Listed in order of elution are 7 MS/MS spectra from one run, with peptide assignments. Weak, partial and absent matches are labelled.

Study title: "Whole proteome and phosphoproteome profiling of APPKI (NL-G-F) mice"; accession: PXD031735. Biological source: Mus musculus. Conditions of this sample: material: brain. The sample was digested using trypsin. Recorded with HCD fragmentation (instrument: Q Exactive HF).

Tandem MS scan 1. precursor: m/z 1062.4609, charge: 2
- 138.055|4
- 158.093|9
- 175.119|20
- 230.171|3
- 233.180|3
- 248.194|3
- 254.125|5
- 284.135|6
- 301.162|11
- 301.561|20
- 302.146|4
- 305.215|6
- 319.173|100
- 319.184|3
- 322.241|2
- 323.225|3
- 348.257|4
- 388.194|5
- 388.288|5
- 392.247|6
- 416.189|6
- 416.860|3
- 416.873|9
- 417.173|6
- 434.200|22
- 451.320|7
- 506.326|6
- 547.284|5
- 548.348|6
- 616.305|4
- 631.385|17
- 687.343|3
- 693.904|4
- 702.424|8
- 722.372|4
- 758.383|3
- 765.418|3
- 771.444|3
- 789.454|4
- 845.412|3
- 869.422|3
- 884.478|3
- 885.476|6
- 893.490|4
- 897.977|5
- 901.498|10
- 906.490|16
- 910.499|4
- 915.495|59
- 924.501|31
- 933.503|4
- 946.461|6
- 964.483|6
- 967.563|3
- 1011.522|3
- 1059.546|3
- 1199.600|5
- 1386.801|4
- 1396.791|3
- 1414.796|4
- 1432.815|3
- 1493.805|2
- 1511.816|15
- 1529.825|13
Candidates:
1) (+304.21)-SRT(+79.97)AS(+79.97)LTSAAS(+79.97)IDGSR (0.95)
Share of listed intensity explained: 44%; Bonds covered: 6 of 15; Organism: Mus musculus; Measured neutral mass: 2122.907 Da; Order taken from the database: T3-S11, G14-S15
Fragment annotation:
- 138.055|4 none
- 158.093|9 y1-NH3
- 175.119|20 y1
- 230.171|3 none
- 233.180|3 none
- 248.194|3 none
- 254.125|5 none
- 284.135|6 none
- 301.162|11 y3-H2O
- 301.561|20 none
- 302.146|4 y3-NH3
- 305.215|6 cleaved tag
- 319.173|100 y3
- 319.184|3 none
- 322.241|2 none
- 323.225|3 none
- 348.257|4 none
- 388.194|5 none
- 388.288|5 none
- 392.247|6 b1
- 416.189|6 y4-H2O
- 416.860|3 none
- 416.873|9 none
- 417.173|6 y4-NH3
- 434.200|22 y4
- 451.320|7 none
- 506.326|6 none
- 547.284|5 y5
- 548.348|6 b2
- 616.305|4 y6-H3PO4
- 631.385|17 b3-H3PO4
- 687.343|3 y7-H3PO4
- 693.904|4 none
- 702.424|8 b4-H3PO4
- 722.372|4 none
- 758.383|3 y8-H3PO4
- 765.418|3 none
- 771.444|3 none
- 789.454|4 none
- 845.412|3 y9-H3PO4
- 869.422|3 b5-H3PO4
- 884.478|3 none
- 885.476|6 none
- 893.490|4 none
- 897.977|5 none
- 901.498|10 none
- 906.490|16 none
- 910.499|4 none
- 915.495|59 none
- 924.501|31 none
- 933.503|4 none
- 946.461|6 y10-H3PO4
- 964.483|6 none
- 967.563|3 none
- 1011.522|3 none
- 1059.546|3 y11-H3PO4
- 1199.600|5 none
- 1386.801|4 none
- 1396.791|3 none
- 1414.796|4 none
- 1432.815|3 none
- 1493.805|2 none
- 1511.816|15 none
- 1529.825|13 none

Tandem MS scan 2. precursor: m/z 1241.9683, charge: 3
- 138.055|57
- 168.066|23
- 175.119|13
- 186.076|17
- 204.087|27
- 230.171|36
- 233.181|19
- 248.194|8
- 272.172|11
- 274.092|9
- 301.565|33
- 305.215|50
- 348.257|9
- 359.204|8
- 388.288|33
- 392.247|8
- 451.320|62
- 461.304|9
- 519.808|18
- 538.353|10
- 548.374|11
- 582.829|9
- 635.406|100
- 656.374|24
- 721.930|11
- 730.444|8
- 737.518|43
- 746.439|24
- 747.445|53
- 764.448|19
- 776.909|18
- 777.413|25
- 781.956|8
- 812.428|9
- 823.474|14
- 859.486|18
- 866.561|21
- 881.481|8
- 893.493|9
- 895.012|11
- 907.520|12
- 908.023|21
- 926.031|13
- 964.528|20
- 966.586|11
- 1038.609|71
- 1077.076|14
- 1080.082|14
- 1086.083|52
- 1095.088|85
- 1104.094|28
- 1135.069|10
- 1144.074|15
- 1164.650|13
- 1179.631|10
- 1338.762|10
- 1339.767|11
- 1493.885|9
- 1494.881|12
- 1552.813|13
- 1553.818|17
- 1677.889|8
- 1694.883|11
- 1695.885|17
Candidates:
1) (+304.21)-K(+304.21)EGDGS(+79.97)ATTDAAPATS(+79.97)PK(+304.21)AEEPSK(+304.21) at M+2 (0.90)
Share of listed intensity explained: 49%; Bonds covered: 10 of 23; Organism: Mus musculus; Measured neutral mass: 3722.883 Da (M+2 peak); Order taken from the database: G3-D4, G5-S16, P17-K18
Fragment annotation:
- 138.055|57 none
- 168.066|23 none
- 175.119|13 none
- 186.076|17 none
- 204.087|27 none
- 230.171|36 none
- 233.181|19 none
- 248.194|8 none
- 272.172|11 none
- 274.092|9 none
- 301.565|33 none
- 305.215|50 cleaved tag
- 348.257|9 none
- 359.204|8 none
- 388.288|33 none
- 392.247|8 none
- 451.320|62 y1
- 461.304|9 none
- 519.808|18 b4++
- 538.353|10 y2
- 548.374|11 none
- 582.829|9 b6-H3PO4++
- 635.406|100 y3
- 656.374|24 none
- 721.930|11 none
- 730.444|8 int. PK(+304.21)AE
- 737.518|43 b1
- 746.439|24 y4-H2O
- 747.445|53 y8++
- 764.448|19 y4
- 776.909|18 b10-H3PO4++
- 777.413|25 b10-H3PO4++ M+1
- 781.956|8 y9-H3PO4++
- 812.428|9 b11-H3PO4++
- 823.474|14 none
- 859.486|18 int. PK(+304.21)AEE
- 866.561|21 b2
- 881.481|8 none
- 893.493|9 y5
- 895.012|11 none
- 907.520|12 none
- 908.023|21 none
- 926.031|13 none
- 964.528|20 y6
- 966.586|11 none
- 1038.609|71 b4
- 1077.076|14 none
- 1080.082|14 none
- 1086.083|52 none
- 1095.088|85 none
- 1104.094|28 none
- 1135.069|10 none
- 1144.074|15 none
- 1164.650|13 b6-H3PO4
- 1179.631|10 none
- 1338.762|10 none
- 1339.767|11 none
- 1493.885|9 y8
- 1494.881|12 y8 M+1
- 1552.813|13 b10-H3PO4
- 1553.818|17 b10-H3PO4 M+1
- 1677.889|8 none
- 1694.883|11 b12-H3PO4
- 1695.885|17 b12-H3PO4 M+1

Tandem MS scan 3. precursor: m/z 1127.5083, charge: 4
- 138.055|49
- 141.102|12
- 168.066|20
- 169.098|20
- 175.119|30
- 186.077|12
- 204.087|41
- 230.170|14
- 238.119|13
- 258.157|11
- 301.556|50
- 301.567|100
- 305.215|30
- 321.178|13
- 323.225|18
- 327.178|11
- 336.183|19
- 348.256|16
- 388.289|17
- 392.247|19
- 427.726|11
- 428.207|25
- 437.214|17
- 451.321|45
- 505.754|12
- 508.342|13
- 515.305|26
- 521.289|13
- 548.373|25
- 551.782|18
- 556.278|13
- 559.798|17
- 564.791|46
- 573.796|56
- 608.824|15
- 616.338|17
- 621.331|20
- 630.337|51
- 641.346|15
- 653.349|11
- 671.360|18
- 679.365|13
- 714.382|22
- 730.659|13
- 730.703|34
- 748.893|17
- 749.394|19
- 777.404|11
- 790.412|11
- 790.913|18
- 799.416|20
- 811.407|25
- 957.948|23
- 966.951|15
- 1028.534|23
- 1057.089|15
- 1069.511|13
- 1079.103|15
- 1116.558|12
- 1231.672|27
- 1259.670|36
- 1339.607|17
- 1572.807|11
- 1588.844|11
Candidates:
1) (+304.21)-SRGEHSSTLPASTPSYTSGTS(+79.97)PTSLSSLEEDSDSS(+79.97)PSRR at M+2 (0.40)
2) (+304.21)-SRGEHSSTLPASTPSYTSGT(+79.97)SPTSLSSLEEDSDSS(+79.97)PSRR at M+2 (0.10)
3) (+304.21)-SRGEHSSTLPASTPSYTSGTS(+79.97)PTSLSSLEEDSDS(+79.97)SPSRR at M+2 (0.10)
The fragments leave the site open.
Measured neutral mass: 4506.004 Da (M+2 peak)
Fragment annotation, assuming the first:
- 138.055|49 none
- 141.102|12 none
- 168.066|20 none
- 169.098|20 none
- 175.119|30 y1
- 186.077|12 none
- 204.087|41 none
- 230.170|14 none
- 238.119|13 none
- 258.157|11 y4++
- 301.556|50 none
- 301.567|100 none
- 305.215|30 cleaved tag
- 321.178|13 none
- 323.225|18 none
- 327.178|11 none
- 336.183|19 y6-H3PO4++
- 348.256|16 none
- 388.289|17 none
- 392.247|19 b1
- 427.726|11 b5-NH3++
- 428.207|25 none
- 437.214|17 y8-H3PO4++
- 451.321|45 none
- 505.754|12 none
- 508.342|13 none
- 515.305|26 y4
- 521.289|13 none
- 548.373|25 none
- 551.782|18 none
- 556.278|13 none
- 559.798|17 none
- 564.791|46 b8-H2O++
- 573.796|56 b8++
- 608.824|15 none
- 616.338|17 none
- 621.331|20 b9-H2O++
- 630.337|51 b9++
- 641.346|15 none
- 653.349|11 none
- 671.360|18 y6-H3PO4
- 679.365|13 none
- 714.382|22 b11++
- 730.659|13 none
- 730.703|34 none
- 748.893|17 b12-H2O++
- 749.394|19 b12-H2O++ M+1
- 777.404|11 none
- 790.412|11 none
- 790.913|18 none
- 799.416|20 b13-H2O++
- 811.407|25 none
- 957.948|23 none
- 966.951|15 none
- 1028.534|23 none
- 1057.089|15 none
- 1069.511|13 none
- 1079.103|15 none
- 1116.558|12 none
- 1231.672|27 a9
- 1259.670|36 b9
- 1339.607|17 none
- 1572.807|11 none
- 1588.844|11 none

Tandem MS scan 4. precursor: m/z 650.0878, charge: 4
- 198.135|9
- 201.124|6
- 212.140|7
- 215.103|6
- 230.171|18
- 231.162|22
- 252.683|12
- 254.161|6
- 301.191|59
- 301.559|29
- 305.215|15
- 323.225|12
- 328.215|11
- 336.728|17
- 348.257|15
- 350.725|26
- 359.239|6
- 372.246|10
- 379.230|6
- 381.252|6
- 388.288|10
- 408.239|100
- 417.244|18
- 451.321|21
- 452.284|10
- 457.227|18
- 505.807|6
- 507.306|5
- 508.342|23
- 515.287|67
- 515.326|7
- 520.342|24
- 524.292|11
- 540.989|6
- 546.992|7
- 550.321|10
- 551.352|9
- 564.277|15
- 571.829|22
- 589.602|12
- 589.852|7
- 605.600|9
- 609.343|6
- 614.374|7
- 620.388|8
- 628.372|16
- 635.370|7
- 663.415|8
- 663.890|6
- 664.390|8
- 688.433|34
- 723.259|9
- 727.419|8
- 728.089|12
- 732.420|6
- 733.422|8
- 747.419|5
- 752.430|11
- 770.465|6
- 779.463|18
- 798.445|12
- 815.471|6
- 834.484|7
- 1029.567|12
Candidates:
1) (+304.21)-RAS(+79.97)VDVDLLAPRS(+79.97)PM(+15.99)GK(+304.21) at M+1 (0.99)
Share of listed intensity explained: 54%; Bonds covered: 6 of 16; Organism: Mus musculus; Measured neutral mass: 2596.322 Da (M+1 peak); Order taken from the database: A2-D5, V6-D7, L8-S13, P14-M15
Fragment annotation:
- 198.135|9 none
- 201.124|6 none
- 212.140|7 none
- 215.103|6 int. VD
- 230.171|18 none
- 231.162|22 b1++
- 252.683|12 none
- 254.161|6 int. PR
- 301.191|59 b3-H3PO4++
- 301.559|29 none
- 305.215|15 cleaved tag
- 323.225|12 none
- 328.215|11 none
- 336.728|17 none
- 348.257|15 none
- 350.725|26 b4-H3PO4++
- 359.239|6 none
- 372.246|10 none
- 379.230|6 none
- 381.252|6 none
- 388.288|10 none
- 408.239|100 b5-H3PO4++
- 417.244|18 none
- 451.321|21 y1
- 452.284|10 none
- 457.227|18 b5++
- 505.807|6 none
- 507.306|5 none
- 508.342|23 y2
- 515.287|67 b7-H3PO4++
- 515.326|7 b2-NH3
- 520.342|24 none
- 524.292|11 none
- 540.989|6 none
- 546.992|7 none
- 550.321|10 none
- 551.352|9 none
- 564.277|15 b7++
- 571.829|22 b8-H3PO4++
- 589.602|12 none
- 589.852|7 none
- 605.600|9 none
- 609.343|6 none
- 614.374|7 none
- 620.388|8 none
- 628.372|16 b9-H3PO4++
- 635.370|7 none
- 663.415|8 none
- 663.890|6 b10-H3PO4++
- 664.390|8 b10-H3PO4++ M+1
- 688.433|34 y4-CH4SO
- 723.259|9 none
- 727.419|8 none
- 728.089|12 none
- 732.420|6 none
- 733.422|8 none
- 747.419|5 none
- 752.430|11 y4
- 770.465|6 none
- 779.463|18 none
- 798.445|12 none
- 815.471|6 b5-H3PO4
- 834.484|7 none
- 1029.567|12 b7-H3PO4

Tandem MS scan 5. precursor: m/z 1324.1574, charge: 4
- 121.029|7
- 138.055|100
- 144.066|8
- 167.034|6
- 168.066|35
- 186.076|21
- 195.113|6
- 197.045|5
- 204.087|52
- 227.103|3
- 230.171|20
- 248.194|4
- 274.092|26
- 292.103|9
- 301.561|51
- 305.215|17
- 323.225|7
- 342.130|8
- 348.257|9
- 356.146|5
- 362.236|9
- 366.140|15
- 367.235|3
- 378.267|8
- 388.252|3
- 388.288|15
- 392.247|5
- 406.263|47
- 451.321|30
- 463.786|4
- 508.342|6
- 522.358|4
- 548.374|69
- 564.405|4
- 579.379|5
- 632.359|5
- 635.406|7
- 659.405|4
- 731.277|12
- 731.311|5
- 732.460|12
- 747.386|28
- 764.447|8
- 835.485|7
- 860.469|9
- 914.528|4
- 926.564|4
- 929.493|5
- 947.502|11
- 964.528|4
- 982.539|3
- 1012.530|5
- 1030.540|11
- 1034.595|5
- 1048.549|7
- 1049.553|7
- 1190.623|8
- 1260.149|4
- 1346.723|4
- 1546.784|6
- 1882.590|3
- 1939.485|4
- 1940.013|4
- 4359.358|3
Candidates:
1) [+304.2071]-TPEDISTPPEGTK[+304.2071]PC[+58.0055]LQT[+79.9663]PVTSERGS[+79.9663]PIVQEPEEASEPK[+304.2071] at M+2 (0.35)
2) [+304.2071]-TPEDISTPPEGTK[+304.2071]PC[+58.0055]LQTPVTS[+79.9663]ERGS[+79.9663]PIVQEPEEASEPK[+304.2071] at M+2 (0.10)
3) [+304.2071]-TPEDISTPPEGT[+79.9663]K[+304.2071]PC[+58.0055]LQTPVTSERGS[+79.9663]PIVQEPEEASEPK[+304.2071] at M+2 (0.10)
4) [+304.2071]-TPEDISTPPEGTK[+304.2071]PC[+58.0055]LQT[+79.9663]PVTS[+79.9663]ERGSPIVQEPEEASEPK[+304.2071] at M+2 (0.05)
The fragments leave the site open.
Measured neutral mass: 5292.600 Da (M+2 peak)
Fragment annotation, assuming the first:
- 121.029|7 none
- 138.055|100 none
- 144.066|8 none
- 167.034|6 none
- 168.066|35 none
- 186.076|21 none
- 195.113|6 none
- 197.045|5 none
- 204.087|52 none
- 227.103|3 none
- 230.171|20 none
- 248.194|4 none
- 274.092|26 none
- 292.103|9 none
- 301.561|51 none
- 305.215|17 cleaved tag
- 323.225|7 none
- 342.130|8 int. PED
- 348.257|9 none
- 356.146|5 int. EPE
- 362.236|9 none
- 366.140|15 none
- 367.235|3 none
- 378.267|8 a1
- 388.252|3 none
- 388.288|15 none
- 392.247|5 none
- 406.263|47 b1
- 451.321|30 y1
- 463.786|4 none
- 508.342|6 none
- 522.358|4 none
- 548.374|69 y2
- 564.405|4 none
- 579.379|5 none
- 632.359|5 b3
- 635.406|7 none
- 659.405|4 y3-H2O
- 731.277|12 none
- 731.311|5 none
- 732.460|12 none
- 747.386|28 b4
- 764.447|8 y4
- 835.485|7 y5
- 860.469|9 b5
- 914.528|4 int. PPEGTK[+304.2071]
- 926.564|4 none
- 929.493|5 b6-H2O
- 947.502|11 b6
- 964.528|4 y6
- 982.539|3 none
- 1012.530|5 none
- 1030.540|11 b7-H2O
- 1034.595|5 none
- 1048.549|7 b7
- 1049.553|7 b7 M+1
- 1190.623|8 y8
- 1260.149|4 none
- 1346.723|4 none
- 1546.784|6 y11
- 1882.590|3 none
- 1939.485|4 none
- 1940.013|4 none
- 4359.358|3 none

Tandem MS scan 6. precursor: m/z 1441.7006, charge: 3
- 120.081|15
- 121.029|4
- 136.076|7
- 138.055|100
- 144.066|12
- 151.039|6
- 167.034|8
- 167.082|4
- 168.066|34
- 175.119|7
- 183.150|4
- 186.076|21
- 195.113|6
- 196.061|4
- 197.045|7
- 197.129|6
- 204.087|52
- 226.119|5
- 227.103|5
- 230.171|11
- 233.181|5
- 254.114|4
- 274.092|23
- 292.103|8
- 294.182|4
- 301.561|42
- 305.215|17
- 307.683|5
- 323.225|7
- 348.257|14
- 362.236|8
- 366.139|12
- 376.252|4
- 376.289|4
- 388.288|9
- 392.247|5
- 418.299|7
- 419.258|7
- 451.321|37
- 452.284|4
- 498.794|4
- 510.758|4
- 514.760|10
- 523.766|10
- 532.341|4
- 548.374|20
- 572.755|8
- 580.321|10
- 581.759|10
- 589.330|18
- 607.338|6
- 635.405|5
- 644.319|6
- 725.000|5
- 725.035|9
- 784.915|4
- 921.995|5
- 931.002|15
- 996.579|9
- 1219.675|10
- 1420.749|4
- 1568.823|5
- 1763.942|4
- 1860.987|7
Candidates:
1) (+304.21)-GGTSPY(+79.97)NTLIAESVGFNPSSPPVFNSPGS(+79.97)YREPK(+304.21) at M+1 (0.40)
2) (+304.21)-GGTSPYNT(+79.97)LIAESVGFNPSSPPVFNSPGS(+79.97)YREPK(+304.21) at M+1 (0.15)
3) (+304.21)-GGTSPY(+79.97)NTLIAESVGFNPSSPPVFNS(+79.97)PGSYREPK(+304.21) at M+1 (0.10)
4) (+304.21)-GGTS(+79.97)PYNTLIAESVGFNPSSPPVFNSPGS(+79.97)YREPK(+304.21) at M+1 (0.10)
The fragments leave the site open.
Measured neutral mass: 4322.080 Da (M+1 peak)
Fragment annotation, assuming the first:
- 120.081|15 imm. F
- 121.029|4 none
- 136.076|7 imm. Y
- 138.055|100 none
- 144.066|12 none
- 151.039|6 none
- 167.034|8 none
- 167.082|4 none
- 168.066|34 none
- 175.119|7 none
- 183.150|4 none
- 186.076|21 none
- 195.113|6 none
- 196.061|4 none
- 197.045|7 none
- 197.129|6 none
- 204.087|52 none
- 226.119|5 none
- 227.103|5 none
- 230.171|11 none
- 233.181|5 none
- 254.114|4 none
- 274.092|23 none
- 292.103|8 none
- 294.182|4 int. PPV
- 301.561|42 none
- 305.215|17 cleaved tag
- 307.683|5 none
- 323.225|7 none
- 348.257|14 none
- 362.236|8 b1
- 366.139|12 none
- 376.252|4 none
- 376.289|4 none
- 388.288|9 none
- 392.247|5 none
- 418.299|7 none
- 419.258|7 b2
- 451.321|37 y1
- 452.284|4 none
- 498.794|4 y5++
- 510.758|4 none
- 514.760|10 none
- 523.766|10 none
- 532.341|4 none
- 548.374|20 y2
- 572.755|8 none
- 580.321|10 none
- 581.759|10 none
- 589.330|18 b4-H2O
- 607.338|6 b4
- 635.405|5 none
- 644.319|6 none
- 725.000|5 none
- 725.035|9 none
- 784.915|4 none
- 921.995|5 none
- 931.002|15 y14-H3PO4++
- 996.579|9 y5
- 1219.675|10 y8-H3PO4
- 1420.749|4 y10-H3PO4
- 1568.823|5 none
- 1763.942|4 y13-H3PO4
- 1860.987|7 y14-H3PO4

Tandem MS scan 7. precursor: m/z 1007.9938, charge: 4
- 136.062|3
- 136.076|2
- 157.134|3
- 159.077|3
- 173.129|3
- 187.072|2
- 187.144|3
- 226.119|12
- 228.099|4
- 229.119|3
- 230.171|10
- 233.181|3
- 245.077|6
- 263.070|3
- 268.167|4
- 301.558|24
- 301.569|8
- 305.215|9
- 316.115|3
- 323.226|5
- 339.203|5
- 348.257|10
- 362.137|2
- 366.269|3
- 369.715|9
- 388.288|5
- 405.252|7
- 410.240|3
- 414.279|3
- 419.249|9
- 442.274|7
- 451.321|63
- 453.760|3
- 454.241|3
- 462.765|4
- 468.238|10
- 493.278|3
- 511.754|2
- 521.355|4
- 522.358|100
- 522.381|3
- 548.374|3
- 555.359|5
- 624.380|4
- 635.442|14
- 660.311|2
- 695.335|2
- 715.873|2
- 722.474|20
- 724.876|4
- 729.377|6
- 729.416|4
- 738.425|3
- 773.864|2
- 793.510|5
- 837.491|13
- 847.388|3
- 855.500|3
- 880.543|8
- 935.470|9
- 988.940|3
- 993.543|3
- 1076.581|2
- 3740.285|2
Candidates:
1) (+304.21)-HLS(+79.97)NVSSTGSIDM(+15.99)VDS(+79.97)PQLATLADEVSASLAK(+304.21) at M+1 (0.50)
2) (+304.21)-HLS(+79.97)NVSSTGS(+79.97)IDM(+15.99)VDSPQLATLADEVSASLAK(+304.21) at M+1 (0.15)
3) (+304.21)-HLS(+79.97)NVSS(+79.97)TGSIDM(+15.99)VDSPQLATLADEVSASLAK(+304.21) at M+1 (0.10)
4) (+304.21)-HLS(+79.97)NVSSTGSIDM(+15.99)VDSPQLAT(+79.97)LADEVSASLAK(+304.21) at M+1 (0.05)
The fragments leave the site open.
Organism: Mus musculus; Measured neutral mass: 4027.946 Da (M+1 peak)
Fragment annotation, assuming the first:
- 136.062|3 none
- 136.076|2 none
- 157.134|3 none
- 159.077|3 int. TG
- 173.129|3 none
- 187.072|2 int. AD
- 187.144|3 none
- 226.119|12 int. PQ
- 228.099|4 none
- 229.119|3 int. ID
- 230.171|10 none
- 233.181|3 none
- 245.077|6 int. DE
- 263.070|3 int. DM(+15.99)
- 268.167|4 none
- 301.558|24 none
- 301.569|8 none
- 305.215|9 cleaved tag
- 316.115|3 int. ADE
- 323.226|5 none
- 339.203|5 int. PQL
- 348.257|10 none
- 362.137|2 int. DM(+15.99)V
- 366.269|3 none
- 369.715|9 b4-H3PO4++
- 388.288|5 none
- 405.252|7 none
- 410.240|3 int. PQLA
- 414.279|3 a1
- 419.249|9 b5-H3PO4++
- 442.274|7 b1
- 451.321|63 y1
- 453.760|3 none
- 454.241|3 none
- 462.765|4 b6-H3PO4++
- 468.238|10 b5++
- 493.278|3 none
- 511.754|2 b6++
- 521.355|4 none
- 522.358|100 y2
- 522.381|3 none
- 548.374|3 none
- 555.359|5 b2
- 624.380|4 b3-H3PO4
- 635.442|14 y3
- 660.311|2 none
- 695.335|2 none
- 715.873|2 none
- 722.474|20 y4
- 724.876|4 none
- 729.377|6 none
- 729.416|4 none
- 738.425|3 b4-H3PO4
- 773.864|2 none
- 793.510|5 y5
- 837.491|13 b5-H3PO4
- 847.388|3 none
- 855.500|3 none
- 880.543|8 y6
- 935.470|9 b5
- 988.940|3 none
- 993.543|3 none
- 1076.581|2 none
- 3740.285|2 none